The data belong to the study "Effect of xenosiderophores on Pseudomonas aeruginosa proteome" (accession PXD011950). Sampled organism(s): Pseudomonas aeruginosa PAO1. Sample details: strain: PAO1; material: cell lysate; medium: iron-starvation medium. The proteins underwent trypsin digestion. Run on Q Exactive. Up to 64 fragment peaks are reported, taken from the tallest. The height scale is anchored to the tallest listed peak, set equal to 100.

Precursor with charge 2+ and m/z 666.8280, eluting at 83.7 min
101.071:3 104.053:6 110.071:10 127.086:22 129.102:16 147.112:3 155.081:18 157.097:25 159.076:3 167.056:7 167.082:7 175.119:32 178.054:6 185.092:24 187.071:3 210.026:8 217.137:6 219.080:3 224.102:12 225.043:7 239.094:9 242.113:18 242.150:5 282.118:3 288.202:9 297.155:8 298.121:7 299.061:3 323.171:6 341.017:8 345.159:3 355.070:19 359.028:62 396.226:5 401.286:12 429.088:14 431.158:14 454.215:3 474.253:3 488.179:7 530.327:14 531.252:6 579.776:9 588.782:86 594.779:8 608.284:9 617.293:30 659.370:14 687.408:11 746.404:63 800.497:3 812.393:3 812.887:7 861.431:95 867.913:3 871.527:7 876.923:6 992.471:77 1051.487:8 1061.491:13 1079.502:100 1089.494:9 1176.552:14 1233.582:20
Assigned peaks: y1+ = 175.119; y2+ = 288.202; y3+ = 401.286; y4+ = 530.327; y5+ = 659.370; y6+ = 746.404; y7+ = 861.431; y8+ = 992.471; y9+ = 1079.502; y10+ = 1176.552; y10++ = 588.782; y11+ = 1233.582; y11++ = 617.293; b2+ = 157.097; y9-H2O+ = 1061.491; y9-H2O++ = 531.252; y10-H2O++ = 579.776; y11-H2O++ = 608.284; b4-H2O+ = 323.171; b5-H2O+ = 454.215; a2+ = 129.102; GP-CO internal = 127.086; GP internal = 155.081; PS-H2O internal = 167.082; PS internal = 185.092; SM internal = 219.080; GPS-H2O internal = 224.102; GPS internal = 242.113; PSMD internal = 431.158; immonium M = 104.053
Sequence: VGPSMDSEELIR
How sure: high
Close rivals: none
Mods: none
Precursor error: +1.7 ppm
Intensity explained: 73%
Cleavages seen: 11 of 11
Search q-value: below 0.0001
Protein: Phospho-2-dehydro-3-deoxyheptonate aldolase (PA2843, Q9I000)
Residues: 290-301
Organism: Pseudomonas aeruginosa
Observed mass: 1331.641 Da
Stretches of unproven order: none